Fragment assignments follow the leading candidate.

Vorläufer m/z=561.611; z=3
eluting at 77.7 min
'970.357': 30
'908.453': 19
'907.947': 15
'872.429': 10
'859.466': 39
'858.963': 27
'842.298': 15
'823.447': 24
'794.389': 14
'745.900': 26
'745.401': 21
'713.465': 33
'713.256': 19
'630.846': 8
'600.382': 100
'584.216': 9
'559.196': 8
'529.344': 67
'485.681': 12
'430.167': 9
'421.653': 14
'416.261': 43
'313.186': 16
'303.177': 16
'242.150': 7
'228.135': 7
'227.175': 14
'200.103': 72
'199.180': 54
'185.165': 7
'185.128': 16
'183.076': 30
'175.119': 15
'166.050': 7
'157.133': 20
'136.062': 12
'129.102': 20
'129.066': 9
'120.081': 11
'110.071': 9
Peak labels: 175.119 y1+, 303.177 y2+, 416.261 y3+, 529.344 y4+, 600.382 y5+, 713.465 y6+, 584.216 b4+, 713.256 b5+, 842.298 b6+, 421.653 b6++, 970.357 b7+, 485.681 b7++, 157.133 internal LA-CO, 185.128 internal LA, 199.180 internal LI-CO, 227.175 internal LI, 242.150 internal QL, 313.186 internal QLA
Putative IDs:
  [+42.0106]-M[+15.9949]KS[+79.9663]VEEQLALIQR (confidence 99%)
PTMs: acetylation on the N-terminus, oxidation on M1 and phosphorylation on S3
Formula: C68H120N19O26PS
Calculated monoisotopic mass: 1681.8110 Da
Explained intensity: 55%
Bonds covered: 9 of 12
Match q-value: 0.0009
Source protein: Tyrosine--tRNA ligase 2 (tyrS2, Q9I5Q3)
Protein's organism: Pseudomonas aeruginosa
Observed mass: 1681.811 Da

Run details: This sample is of Pseudomonas aeruginosa PAO1 origin. Protease for the digest: trypsin. The fragmentation method was HCD, and the measurements were made on Q Exactive HF.